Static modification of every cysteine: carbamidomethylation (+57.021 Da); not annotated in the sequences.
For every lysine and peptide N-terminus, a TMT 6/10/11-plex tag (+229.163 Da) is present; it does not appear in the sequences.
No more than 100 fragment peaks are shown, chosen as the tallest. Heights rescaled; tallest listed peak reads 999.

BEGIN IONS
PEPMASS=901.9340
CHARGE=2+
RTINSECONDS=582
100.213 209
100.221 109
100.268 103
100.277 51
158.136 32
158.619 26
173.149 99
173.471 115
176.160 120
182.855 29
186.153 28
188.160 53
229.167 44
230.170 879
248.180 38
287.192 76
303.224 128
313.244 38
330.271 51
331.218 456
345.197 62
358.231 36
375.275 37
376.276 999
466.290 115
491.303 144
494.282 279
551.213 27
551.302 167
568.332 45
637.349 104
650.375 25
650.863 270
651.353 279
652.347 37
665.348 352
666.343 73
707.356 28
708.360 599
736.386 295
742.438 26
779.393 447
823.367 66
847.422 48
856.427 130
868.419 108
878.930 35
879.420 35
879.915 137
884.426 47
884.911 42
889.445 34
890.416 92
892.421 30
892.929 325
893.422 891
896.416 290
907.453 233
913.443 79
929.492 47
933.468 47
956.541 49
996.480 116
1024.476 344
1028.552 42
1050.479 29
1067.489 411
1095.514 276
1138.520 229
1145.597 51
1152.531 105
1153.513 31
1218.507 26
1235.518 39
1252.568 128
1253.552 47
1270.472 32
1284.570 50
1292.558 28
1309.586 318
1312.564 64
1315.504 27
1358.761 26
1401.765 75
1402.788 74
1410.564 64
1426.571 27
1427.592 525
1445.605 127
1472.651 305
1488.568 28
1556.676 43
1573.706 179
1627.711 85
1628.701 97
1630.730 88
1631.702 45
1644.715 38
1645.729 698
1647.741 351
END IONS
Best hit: TYGNACQAGCDK
Match confidence: confident, 99%
Molecular formula: C68[13C]8H121N19[15N]2O25S2; Calculated mass: 1801.8493 Da; Explained intensity: 65%; Bonds covered: 11 of 11; Protein: Kazal-like domain-containing protein (CHLRE_14g632450v5, A0A2K3CYT0); Protein positions: 831-842; Protein's organism: Chlamydomonas reinhardtii; Residues the ladder does not order: none
Marked peaks: 230.17 tag ion; 303.22 a1; 331.22 b1; 376.28 y1; 466.29 a2; 491.30 y2; 494.28 b2; 551.30 b3; 637.35 a4; 665.35 b4; 708.36 y4; 736.39 b5; 779.39 y5; 868.42 a6; 889.45 y6-H2O; 892.93 precursor-H2O 2+; 893.42 precursor-NH3 2+; 896.42 b6; 907.45 y6; 996.48 a7; 1024.48 b7; 1067.49 y7; 1095.51 b8; 1138.52 y8; 1152.53 b9; 1252.57 y9; 1284.57 a10; 1292.56 y10-NH3; 1309.59 y10; 1312.56 b10; 1410.56 b11-NH3; 1427.59 b11; 1472.65 y11

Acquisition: Organism: Chlamydomonas reinhardtii. The sample: material: extracellular vesicles from culture medium. The enzyme used for digestion was trypsin. Spectra from Orbitrap Fusion, fragmentation method HCD.